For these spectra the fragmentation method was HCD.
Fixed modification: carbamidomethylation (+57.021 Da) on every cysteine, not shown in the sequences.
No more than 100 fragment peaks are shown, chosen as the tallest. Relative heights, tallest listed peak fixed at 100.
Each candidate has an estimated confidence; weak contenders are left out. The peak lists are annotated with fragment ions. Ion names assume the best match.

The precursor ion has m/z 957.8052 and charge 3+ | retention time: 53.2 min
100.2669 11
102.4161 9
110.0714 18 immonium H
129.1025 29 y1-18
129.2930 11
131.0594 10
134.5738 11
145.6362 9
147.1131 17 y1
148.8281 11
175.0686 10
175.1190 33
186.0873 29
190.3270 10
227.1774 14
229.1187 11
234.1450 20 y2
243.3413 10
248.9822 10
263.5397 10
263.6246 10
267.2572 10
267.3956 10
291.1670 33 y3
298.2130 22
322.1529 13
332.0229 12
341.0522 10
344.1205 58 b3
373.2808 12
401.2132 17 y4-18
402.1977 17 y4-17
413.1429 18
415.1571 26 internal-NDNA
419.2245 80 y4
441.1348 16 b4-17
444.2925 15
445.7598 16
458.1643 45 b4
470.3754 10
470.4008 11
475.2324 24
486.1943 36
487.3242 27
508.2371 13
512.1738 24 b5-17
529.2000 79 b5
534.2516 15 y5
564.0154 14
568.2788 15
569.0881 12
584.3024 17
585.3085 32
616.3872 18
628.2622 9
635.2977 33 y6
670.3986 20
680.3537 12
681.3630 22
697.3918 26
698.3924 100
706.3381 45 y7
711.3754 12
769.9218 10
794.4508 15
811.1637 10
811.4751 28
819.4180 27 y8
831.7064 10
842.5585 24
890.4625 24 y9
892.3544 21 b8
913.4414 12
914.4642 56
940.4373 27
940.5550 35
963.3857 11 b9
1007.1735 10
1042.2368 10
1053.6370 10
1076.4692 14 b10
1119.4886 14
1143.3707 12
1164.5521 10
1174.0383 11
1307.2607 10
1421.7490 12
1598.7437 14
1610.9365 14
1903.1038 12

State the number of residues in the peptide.
Peptide length = 27 residues.

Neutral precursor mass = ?
M = (m/z − 1.00728) × 3 = 2870.394 Da.

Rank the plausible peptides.
[Carbamyl]-ANDNAPEHALRPGFLSTFALATDQGSK
Match probability: 99%

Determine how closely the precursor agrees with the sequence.
From the calculated m/z, 957.8055, an error of -0.3 ppm follows.

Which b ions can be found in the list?
b3, b4, b5, b8, b9 and b10.